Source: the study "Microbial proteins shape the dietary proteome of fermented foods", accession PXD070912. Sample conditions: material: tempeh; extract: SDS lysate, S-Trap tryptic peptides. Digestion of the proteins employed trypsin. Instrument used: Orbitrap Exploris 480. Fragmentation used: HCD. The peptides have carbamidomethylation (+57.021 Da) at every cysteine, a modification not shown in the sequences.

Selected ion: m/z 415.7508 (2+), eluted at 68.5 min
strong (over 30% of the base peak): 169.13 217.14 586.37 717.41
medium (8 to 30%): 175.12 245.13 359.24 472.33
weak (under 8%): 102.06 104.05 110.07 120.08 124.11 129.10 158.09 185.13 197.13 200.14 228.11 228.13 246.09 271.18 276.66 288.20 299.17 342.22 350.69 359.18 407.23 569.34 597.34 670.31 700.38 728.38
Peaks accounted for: 175.12 [y1 +R], 288.20 [y2 +I], 359.24 [y3 +A], 472.33 [y4 +L], 586.37 [y5 +N], 717.41 [y6 +M], 245.13 [b2 +LM], 359.18 [b3 +N], 158.09 [y1-NH3], 271.18 [y2-NH3], 342.22 [y3-NH3], 569.34 [y5-NH3], 700.38 [y6-NH3], 350.69 [y6-NH3^2], 217.14 [a2], 185.13 [int. LA], 200.14 [int. NL-CO], 228.13 [int. NL], 246.09 [int. MN], 299.17 [int. NLA], 104.05 [immonium M]
Interpretation: LMNLAIR
Chance of being right: 0.99
Other contenders: none found
Mods: none
Elemental formula: C36H67N11O9S
Calculated mass: 829.4844 Da
Cleavages seen: 6 of 6
Neutral mass: 829.487 Da
Specificity: one end was not made by the enzyme
Order taken from the database: none